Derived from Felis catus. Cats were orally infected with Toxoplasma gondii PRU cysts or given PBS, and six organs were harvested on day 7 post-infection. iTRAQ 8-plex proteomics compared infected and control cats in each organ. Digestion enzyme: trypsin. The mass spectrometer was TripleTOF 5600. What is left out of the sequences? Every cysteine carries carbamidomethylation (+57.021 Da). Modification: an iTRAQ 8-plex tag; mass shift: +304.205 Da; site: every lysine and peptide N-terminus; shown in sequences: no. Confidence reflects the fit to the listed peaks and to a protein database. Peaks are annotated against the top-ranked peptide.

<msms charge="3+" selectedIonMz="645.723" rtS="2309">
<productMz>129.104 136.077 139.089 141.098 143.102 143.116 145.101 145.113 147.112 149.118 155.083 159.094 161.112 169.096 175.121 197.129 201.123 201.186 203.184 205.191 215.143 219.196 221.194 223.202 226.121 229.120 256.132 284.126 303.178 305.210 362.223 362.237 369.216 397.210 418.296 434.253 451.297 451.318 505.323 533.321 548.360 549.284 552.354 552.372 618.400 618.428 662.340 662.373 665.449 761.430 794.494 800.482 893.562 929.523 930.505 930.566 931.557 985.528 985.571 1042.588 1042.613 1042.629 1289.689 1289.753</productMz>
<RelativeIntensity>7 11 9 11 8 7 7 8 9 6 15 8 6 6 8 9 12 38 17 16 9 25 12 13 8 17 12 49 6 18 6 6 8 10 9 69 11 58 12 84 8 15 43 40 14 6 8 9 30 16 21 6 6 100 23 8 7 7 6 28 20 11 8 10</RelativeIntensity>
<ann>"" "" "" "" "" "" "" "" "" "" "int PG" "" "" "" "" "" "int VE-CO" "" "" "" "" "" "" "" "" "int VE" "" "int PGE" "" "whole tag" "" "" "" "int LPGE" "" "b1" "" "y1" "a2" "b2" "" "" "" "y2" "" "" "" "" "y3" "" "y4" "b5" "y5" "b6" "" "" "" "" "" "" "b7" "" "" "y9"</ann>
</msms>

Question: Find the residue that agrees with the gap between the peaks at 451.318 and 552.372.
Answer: They sit 101.054 apart, and that matches threonine (T) (residue mass 101.048).

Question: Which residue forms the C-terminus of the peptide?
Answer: Lysine, written K.

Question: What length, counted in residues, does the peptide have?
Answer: The peptide has 12 residues.

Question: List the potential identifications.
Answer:
* EVLPGEIVEITK (prob. 0.99)

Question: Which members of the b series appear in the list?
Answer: b1, b2, b5, b6 and b7.

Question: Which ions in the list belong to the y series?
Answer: y1, y2, y3, y4, y5 and y9.